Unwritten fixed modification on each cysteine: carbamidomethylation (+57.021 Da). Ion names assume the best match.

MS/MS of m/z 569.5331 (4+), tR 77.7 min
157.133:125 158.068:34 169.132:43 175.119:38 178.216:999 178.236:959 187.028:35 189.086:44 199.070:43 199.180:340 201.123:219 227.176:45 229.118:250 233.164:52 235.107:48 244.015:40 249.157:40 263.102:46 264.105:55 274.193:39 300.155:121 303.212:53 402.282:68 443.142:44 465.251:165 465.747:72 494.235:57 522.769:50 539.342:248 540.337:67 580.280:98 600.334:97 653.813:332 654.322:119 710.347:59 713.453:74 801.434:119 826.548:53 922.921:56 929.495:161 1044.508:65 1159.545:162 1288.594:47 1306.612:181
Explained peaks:
y2 303.212
y3 402.282
y4 539.342
y6 801.434
y8 929.495
y8++ 465.251
y9 1044.508
y9++ 522.769
y10 1159.545
y10++ 580.280
y11 1306.612
y11++ 653.813
y12++ 710.347
b2 229.118
b3 300.155
y11-H2O 1288.594
y18-H2O++ 922.921
a2 201.123
internal FD-CO 235.107
internal FD 263.102
Likeliest peptide: VEALGGNGGTIFDDGAFDHVRK (prob. 0.99)
PTMs: none | Share of listed intensity explained: 42% | Cleavages seen: 11 of 21 | Observed mass: 2274.103 Da

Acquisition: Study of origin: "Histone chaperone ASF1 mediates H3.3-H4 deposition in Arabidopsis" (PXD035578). The sample analysed here came from Arabidopsis thaliana. Experimental condition: strain: Col-0; method: IP-MS, 140 min gradient, Orbitrap. The digesting enzyme was trypsin. Fragmentation technique: HCD.